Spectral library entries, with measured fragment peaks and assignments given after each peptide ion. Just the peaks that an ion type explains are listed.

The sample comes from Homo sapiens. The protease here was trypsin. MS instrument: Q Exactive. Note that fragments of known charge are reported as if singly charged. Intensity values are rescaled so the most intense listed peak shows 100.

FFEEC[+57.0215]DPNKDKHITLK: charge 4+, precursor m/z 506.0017
Peak: 147.113 / 53.5 [y(1)]
Peak: 212.102 / 18.6 [int PN]
Peak: 213.086 / 10.7 [int DP]
Peak: 249.122 / 42.4 [int FE-CO]
Peak: 260.195 / 11.3 [y(2)]
Peak: 267.149 / 94.5 [a(2)]
Peak: 276.063 / 10.9 [int C[+57.0215]D]
Peak: 277.118 / 26.3 [int FE]
Peak: 295.145 / 21.5 [b(2)]
Peak: 306.196 / 11.7 [y(5)(2+)]
Peak: 361.244 / 25.5 [y(3)]
Peak: 370.245 / 8.4 [y(6)(2+)]
Peak: 474.327 / 10.9 [y(4)]
Peak: 588.844 / 9.7 [y(10)-NH3(2+)]
Peak: 611.387 / 20.7 [y(5)]
Peak: 654.866 / 9.3 [y(11)(2+)]
Peak: 720.376 / 47.8 [int PNKDKH]
Peak: 799.404 / 19.1 [y(13)(2+)]
Peak: 1096.641 / 12.8 [y(9)]
Peak: 1193.702 / 100.0 [y(10)]
Peak: 1468.757 / 27.7 [y(12)]
Peak: 1708.836 / 23.2 [y(14)-H2O]
Peak: 1726.851 / 14.2 [y(14)]
Probability: 0.99

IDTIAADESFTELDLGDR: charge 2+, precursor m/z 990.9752
Peak: 175.119 / 31.8 [y(1)]
Peak: 185.128 / 9.5 [int IA]
Peak: 187.144 / 20.0 [int TI-CO]
Peak: 215.139 / 9.9 [int TI]
Peak: 217.081 / 20.6 [int DT]
Peak: 229.118 / 32.7 [b(2)]
Peak: 312.156 / 60.0 [b(3)-H2O]
Peak: 330.166 / 77.9 [b(3)]
Peak: 347.169 / 18.0 [y(3)]
Peak: 401.202 / 31.9 [int DTIA]
Peak: 425.238 / 12.2 [b(4)-H2O]
Peak: 460.252 / 39.9 [y(4)]
Peak: 575.279 / 18.8 [y(5)]
Peak: 688.363 / 15.1 [y(6)]
Peak: 817.404 / 12.6 [y(7)]
Peak: 918.448 / 24.0 [y(8)]
Peak: 1065.520 / 23.2 [y(9)]
Peak: 1152.553 / 43.6 [y(10)]
Peak: 1263.578 / 11.2 [y(11)-H2O]
Peak: 1281.597 / 32.7 [y(11)]
Peak: 1396.618 / 58.7 [y(12)]
Peak: 1467.659 / 69.6 [y(13)]
Peak: 1520.677 / 4.8 [y(14)-H2O]
Peak: 1538.701 / 100.0 [y(14)]
Probability: 0.99